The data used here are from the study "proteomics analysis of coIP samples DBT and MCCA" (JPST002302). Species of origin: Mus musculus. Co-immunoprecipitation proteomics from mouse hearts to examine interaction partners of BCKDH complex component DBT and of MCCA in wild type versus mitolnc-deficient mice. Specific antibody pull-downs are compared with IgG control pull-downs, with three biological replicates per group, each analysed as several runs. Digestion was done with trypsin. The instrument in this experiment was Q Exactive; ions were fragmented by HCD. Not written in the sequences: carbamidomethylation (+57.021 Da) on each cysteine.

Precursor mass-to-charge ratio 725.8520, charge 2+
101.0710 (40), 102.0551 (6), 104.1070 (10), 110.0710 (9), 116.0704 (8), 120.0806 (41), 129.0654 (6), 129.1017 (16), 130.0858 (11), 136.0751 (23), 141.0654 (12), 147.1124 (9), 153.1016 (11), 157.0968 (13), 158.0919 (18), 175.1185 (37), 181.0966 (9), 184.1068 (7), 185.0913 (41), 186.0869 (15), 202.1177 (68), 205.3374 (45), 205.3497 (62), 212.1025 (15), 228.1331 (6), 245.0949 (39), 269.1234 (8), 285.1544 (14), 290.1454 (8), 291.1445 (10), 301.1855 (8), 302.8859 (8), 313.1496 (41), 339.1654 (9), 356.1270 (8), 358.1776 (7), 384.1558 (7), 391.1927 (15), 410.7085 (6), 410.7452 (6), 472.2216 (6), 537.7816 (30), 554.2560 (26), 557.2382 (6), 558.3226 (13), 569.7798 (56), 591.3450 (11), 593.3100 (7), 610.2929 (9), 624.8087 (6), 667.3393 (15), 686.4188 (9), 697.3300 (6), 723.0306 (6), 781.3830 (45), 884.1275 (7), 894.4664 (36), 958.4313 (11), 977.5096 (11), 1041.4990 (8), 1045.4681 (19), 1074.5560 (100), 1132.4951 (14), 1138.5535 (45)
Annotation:
y9-CH4SO 1074.56
y9^2 569.78
y6 781.38
y9 1138.55
b2 185.09
b3 313.15
imm Q 101.07
y1 175.12
y7 894.47
y9-CH4SO^2 537.78
y4 554.26
imm Y 136.08
y1-NH3 158.09
y3 391.19
y5 667.34
a3 285.15
a2 157.10
y8-CH4SO 977.51
y2 290.15
y8 1041.50
internal PM(+15.99)I 358.18
y10-H2O^2 624.81
internal PM(+15.99)IN 472.22
b5 557.24
Best hit: (+26.02)-TGQPM(+15.99)INLYTDR (0.85); other (0.15)
Bonds covered: 10 of 11
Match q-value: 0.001
Observed mass: 1449.689 Da